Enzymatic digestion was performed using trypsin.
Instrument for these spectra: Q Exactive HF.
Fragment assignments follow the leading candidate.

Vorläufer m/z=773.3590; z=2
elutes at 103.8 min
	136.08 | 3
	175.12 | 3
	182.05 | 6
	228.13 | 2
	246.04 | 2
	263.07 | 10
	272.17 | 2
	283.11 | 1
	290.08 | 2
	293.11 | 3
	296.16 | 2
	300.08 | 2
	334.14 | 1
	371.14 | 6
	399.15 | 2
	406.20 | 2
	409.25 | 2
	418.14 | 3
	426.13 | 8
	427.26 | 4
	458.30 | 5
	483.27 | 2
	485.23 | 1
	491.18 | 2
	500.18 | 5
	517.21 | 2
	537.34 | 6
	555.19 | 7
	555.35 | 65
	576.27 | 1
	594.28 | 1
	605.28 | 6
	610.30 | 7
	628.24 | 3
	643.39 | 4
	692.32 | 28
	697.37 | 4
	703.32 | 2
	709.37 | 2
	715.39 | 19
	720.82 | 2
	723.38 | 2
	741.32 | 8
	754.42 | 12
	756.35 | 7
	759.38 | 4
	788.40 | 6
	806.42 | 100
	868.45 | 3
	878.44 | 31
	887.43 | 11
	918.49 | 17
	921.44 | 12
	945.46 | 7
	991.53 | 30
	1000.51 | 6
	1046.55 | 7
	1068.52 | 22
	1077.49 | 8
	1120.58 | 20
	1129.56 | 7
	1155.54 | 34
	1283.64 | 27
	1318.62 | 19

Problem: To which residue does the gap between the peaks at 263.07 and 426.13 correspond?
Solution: It works out to 163.06, which fits tyrosine (Y) (residue mass 163.06).

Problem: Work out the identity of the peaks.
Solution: y4 (458.30); y5 +P (555.35); y6 +C(cam) (715.39); y7 +Y (878.44); y8 +I (991.53); y9 +E (1120.58); y10 +Y (1283.64); b2 +DM(ox) (263.07); b3 +Y (426.13); y5-H2O (537.34); y6-H2O (697.37); b4-CH4SO (491.18); PPT internal (296.16); YEI internal (406.20); PPTL internal (409.25); imm(Y) (136.08)

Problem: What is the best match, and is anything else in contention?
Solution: DM(ox)YEIYC(cam)PPTLK 0.90
Looks chimeric with: GAVYSFDPVGSYQR (2+, m/z 773.37): y1 (175.12); b3 (228.13); y6 (709.37); y7 (806.42); y8 (921.44); y9 (1068.52); y11 (1318.62)